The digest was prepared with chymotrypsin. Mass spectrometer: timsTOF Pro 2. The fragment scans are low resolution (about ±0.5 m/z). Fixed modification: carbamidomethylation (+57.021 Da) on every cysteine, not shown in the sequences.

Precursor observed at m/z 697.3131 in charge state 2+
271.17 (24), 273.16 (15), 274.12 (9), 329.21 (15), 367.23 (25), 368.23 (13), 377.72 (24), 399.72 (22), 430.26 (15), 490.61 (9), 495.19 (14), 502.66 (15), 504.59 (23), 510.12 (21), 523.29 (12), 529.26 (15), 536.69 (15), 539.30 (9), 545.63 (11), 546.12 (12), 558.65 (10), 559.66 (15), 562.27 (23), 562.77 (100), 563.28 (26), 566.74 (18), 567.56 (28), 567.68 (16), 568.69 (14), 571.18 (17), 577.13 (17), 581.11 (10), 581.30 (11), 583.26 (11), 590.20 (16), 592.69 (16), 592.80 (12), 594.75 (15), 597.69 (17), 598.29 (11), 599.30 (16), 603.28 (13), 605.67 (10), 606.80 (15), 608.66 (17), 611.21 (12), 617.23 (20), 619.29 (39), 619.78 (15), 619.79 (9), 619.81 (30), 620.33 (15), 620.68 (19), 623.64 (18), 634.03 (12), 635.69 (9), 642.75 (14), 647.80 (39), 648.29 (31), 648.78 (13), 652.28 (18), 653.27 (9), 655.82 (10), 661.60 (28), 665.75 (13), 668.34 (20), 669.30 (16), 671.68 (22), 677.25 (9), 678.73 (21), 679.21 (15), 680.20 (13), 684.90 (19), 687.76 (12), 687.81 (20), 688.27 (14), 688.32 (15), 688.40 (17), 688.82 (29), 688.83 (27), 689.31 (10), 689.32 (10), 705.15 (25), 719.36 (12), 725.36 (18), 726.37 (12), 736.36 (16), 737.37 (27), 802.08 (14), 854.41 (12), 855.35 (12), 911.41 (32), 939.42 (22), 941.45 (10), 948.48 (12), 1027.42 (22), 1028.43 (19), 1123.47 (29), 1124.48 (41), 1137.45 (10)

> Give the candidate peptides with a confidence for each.
VGNPDGEGEATKGY (firm)

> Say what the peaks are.
* 367.23 = y3
* 539.30 = y5
* 668.34 = y6
* 725.36 = y7
* 854.41 = y8
* 911.41 = y9
* 1123.47 = y11
* 619.29 = y12^2+
* 647.80 = y13^2+
* 271.17 = b3
* 368.23 = b4
* 1027.42 = b11
* 523.29 = b6-NH3
* 652.28 = b7-NH3
* 688.40 = p-H2O^2+
* 653.27 = b7-NH3 isotope

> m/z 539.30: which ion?
At m/z 539.30: y5, corresponding to the last 5 residues (ATKGY), charge 1+.

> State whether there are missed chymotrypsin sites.
No, none.

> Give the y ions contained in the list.
y3, y5, y6, y7, y8, y9, y11, y12 and y13.